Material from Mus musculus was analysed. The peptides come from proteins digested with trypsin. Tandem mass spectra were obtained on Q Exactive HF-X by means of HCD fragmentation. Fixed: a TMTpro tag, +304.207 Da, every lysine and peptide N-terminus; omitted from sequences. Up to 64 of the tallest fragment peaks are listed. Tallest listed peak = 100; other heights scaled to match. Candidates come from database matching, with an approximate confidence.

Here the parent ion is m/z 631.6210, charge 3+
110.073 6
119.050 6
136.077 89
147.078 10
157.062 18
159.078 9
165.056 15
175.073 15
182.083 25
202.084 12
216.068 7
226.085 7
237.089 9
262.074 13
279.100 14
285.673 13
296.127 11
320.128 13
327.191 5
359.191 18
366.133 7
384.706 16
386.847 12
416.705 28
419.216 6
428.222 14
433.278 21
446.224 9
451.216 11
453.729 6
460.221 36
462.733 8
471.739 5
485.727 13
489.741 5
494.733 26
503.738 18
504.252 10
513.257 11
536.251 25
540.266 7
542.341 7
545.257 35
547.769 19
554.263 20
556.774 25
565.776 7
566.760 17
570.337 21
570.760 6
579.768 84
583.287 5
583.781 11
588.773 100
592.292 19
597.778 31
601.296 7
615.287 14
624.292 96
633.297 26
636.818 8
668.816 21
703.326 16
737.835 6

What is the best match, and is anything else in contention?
{"QHM[+15.9949]DSSTSAASSSNY": 0.99}

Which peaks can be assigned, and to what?
182.083: y1 | 296.127: y2 | 433.278: b1 | 570.337: b2 | 285.673: b2²⁺ | 359.191: b3²⁺ | 416.705: b4²⁺ | 460.221: b5²⁺ | 503.738: b6²⁺ | 554.263: b7²⁺ | 597.778: b8²⁺ | 633.297: b9²⁺ | 668.816: b10²⁺ | 279.100: y2-NH3 | 366.133: y3-NH3 | 451.216: b5-H2O²⁺ | 494.733: b6-H2O²⁺ | 545.257: b7-H2O²⁺ | 588.773: b8-H2O²⁺ | 624.292: b9-H2O²⁺ | 703.326: b11-H2O²⁺ | 542.341: a2 | 147.078: internal SS-CO | 157.062: internal SS-H2O | 159.078: internal SA | 175.073: internal SS | 202.084: internal SN | 110.073: imm(H) | 136.077: imm(Y)

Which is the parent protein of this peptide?
Ribonuclease pancreatic (RNASE1, P61823, Bos taurus), residues 37 to 51.

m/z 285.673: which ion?
Ion b2²⁺ is the peak at m/z 285.673: the first 2 residues (QH), charge 2+.